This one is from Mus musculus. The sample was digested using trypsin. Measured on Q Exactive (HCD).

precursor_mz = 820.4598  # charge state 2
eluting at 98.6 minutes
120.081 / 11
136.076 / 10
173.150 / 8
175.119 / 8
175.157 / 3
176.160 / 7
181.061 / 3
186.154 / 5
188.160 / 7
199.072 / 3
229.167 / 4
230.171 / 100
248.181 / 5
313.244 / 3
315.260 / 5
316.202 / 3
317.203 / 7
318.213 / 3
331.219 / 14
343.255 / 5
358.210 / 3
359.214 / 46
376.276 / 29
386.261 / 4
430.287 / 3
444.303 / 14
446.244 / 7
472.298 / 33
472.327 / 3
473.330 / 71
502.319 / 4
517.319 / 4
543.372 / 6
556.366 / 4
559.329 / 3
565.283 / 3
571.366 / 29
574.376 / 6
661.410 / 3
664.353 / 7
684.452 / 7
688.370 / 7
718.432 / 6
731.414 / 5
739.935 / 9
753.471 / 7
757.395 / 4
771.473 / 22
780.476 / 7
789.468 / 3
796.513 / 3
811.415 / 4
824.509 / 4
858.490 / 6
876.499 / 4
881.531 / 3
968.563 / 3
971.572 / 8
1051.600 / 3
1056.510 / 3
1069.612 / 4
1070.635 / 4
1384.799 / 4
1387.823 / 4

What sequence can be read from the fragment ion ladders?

Precursor m/z = 820.4598, charge = 2+, neutral mass = 1638.905 Da.

From the C-terminus, the y series, with water plus one proton (19.018) as its origin:
y1 376.276: +357.258 = K(+229.16)
y2 473.330: +97.054 = P
y3 574.376: +101.046 = T
y4 661.410: +87.034 = S
y5 718.432: +57.022 = G
y6 789.468: +71.036 = A
Delta (MH+ - last y): 850.44 = a stretch of undetermined residues

Take a proton (1.007) as the start and read the b series from the N-terminus:
b1 359.214: +358.207 = E with the terminal +229.16
b2 472.298: +113.084 = L/I
b3 571.366: +99.068 = V
b4 684.452: +113.086 = L/I

Joining the ladders at b 684.452 and y 789.468: 167.00 = S(+79.97)

The peptide matched here is [TMT6plex]-EIVLS[Phospho]AGSTPK[TMT6plex]; its mass is calculated as 1638.900 Da. The masses do not tell L from I, so that choice is not read from the ladders.

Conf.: 99%
Interpreted peaks: 230.171: tag ion, 331.219: a1, 359.214: b1, 376.276: y1, 444.303: a2, 472.298: b2, 473.330: y2, 543.372: a3, 556.366: y3-H2O, 571.366: b3, 574.376: y3, 661.410: y4, 684.452: b4, 718.432: y5, 753.471: b5-H3PO4, 771.473: precursor-H3PO4++, 789.468: y6, 824.509: b6-H3PO4, 858.490: y7-H3PO4, 881.531: b7-H3PO4, 968.563: b8-H3PO4, 971.572: y8-H3PO4, 1069.612: b9-H3PO4, 1070.635: y9-H3PO4